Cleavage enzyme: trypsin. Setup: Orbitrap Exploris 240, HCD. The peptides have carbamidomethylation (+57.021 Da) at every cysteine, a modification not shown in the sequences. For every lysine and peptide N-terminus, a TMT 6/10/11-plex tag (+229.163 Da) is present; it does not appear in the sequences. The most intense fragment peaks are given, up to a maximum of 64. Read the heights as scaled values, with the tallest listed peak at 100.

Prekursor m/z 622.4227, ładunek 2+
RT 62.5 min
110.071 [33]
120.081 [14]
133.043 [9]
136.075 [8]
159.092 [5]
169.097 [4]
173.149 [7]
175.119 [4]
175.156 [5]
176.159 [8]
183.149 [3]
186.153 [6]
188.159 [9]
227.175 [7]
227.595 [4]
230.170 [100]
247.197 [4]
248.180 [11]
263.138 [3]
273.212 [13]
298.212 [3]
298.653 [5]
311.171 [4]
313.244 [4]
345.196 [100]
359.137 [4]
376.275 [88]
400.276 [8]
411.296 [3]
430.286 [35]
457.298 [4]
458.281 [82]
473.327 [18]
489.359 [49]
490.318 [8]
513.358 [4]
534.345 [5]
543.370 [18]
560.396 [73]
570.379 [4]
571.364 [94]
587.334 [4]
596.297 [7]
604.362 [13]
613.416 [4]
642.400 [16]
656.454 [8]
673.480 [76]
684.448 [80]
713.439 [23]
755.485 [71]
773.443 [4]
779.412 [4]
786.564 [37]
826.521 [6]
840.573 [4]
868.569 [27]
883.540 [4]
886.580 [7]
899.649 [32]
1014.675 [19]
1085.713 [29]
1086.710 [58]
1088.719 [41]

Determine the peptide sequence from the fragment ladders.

Neutral precursor mass: 1242.831 Da, from m/z 622.4227 at charge 2+.

y series from the C-terminal end, starting value H2O + H+ (19.018):
y1 376.275: +357.257 = K(+229.16)
y2 489.359: +113.084 = L/I
y3 560.396: +71.037 = A
y4 673.480: +113.084 = L/I
y5 786.564: +113.084 = L/I
y6 899.649: +113.085 = L/I
Last y -> MH+ (whole peptide): 344.19 = D with the terminal +229.16

The b ladder begins at 1.007 (a proton) and is read from the N-terminus:
b1 345.196: +344.189 = D with the terminal +229.16
b2 458.281: +113.085 = L/I
b3 571.364: +113.083 = L/I
b4 684.448: +113.084 = L/I
b5 755.485: +71.037 = A
b6 868.569: +113.084 = L/I
Spacing between the final b ion and MH+ minus water: 357.26 = K(+229.16)

Matched peptide: DIILALK. Calculated mass: 1242.832 Da. The ladders do not distinguish L from I.

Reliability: secure
Peak labels:
tag ion	230.17
b1	345.20
b3	571.36
y1	376.28
b2	458.28
b4	684.45
y4	673.48
y3	560.40
b5	755.49
y2	489.36
y5	786.56
a2	430.29
y6	899.65
b6	868.57
a3	543.37
y4-NH3	656.45
int(II)	227.18
a6	840.57
p-H2O++	613.42
int(IILA)	411.30
int(ILA)	298.21